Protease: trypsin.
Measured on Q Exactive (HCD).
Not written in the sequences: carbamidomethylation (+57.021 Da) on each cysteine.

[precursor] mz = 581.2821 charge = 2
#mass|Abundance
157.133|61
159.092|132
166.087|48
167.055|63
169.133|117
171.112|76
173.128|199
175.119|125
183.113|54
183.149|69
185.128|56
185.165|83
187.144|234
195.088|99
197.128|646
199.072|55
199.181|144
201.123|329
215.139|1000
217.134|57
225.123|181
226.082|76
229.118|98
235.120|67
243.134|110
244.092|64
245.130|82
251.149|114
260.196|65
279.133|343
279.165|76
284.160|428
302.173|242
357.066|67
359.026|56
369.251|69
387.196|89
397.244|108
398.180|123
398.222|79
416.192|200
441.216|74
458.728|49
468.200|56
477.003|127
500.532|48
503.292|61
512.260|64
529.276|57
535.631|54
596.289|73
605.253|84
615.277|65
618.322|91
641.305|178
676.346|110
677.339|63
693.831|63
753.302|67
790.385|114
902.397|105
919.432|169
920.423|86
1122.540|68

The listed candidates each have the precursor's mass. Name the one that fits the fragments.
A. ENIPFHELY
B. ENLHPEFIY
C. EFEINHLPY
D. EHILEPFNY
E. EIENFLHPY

E, namely EIENFLHPY.

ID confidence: 99%
Fragment assignments: a2 at 215.139, y2 at 279.133, y3 at 416.192, b2-H2O at 225.123, y7 at 919.432, y3-H2O at 398.180, y6 at 790.385, b2 at 243.134, y5 at 676.346, y7-NH3 at 902.397, b5-H2O at 615.277, NFLH internal at 512.260, y4 at 529.276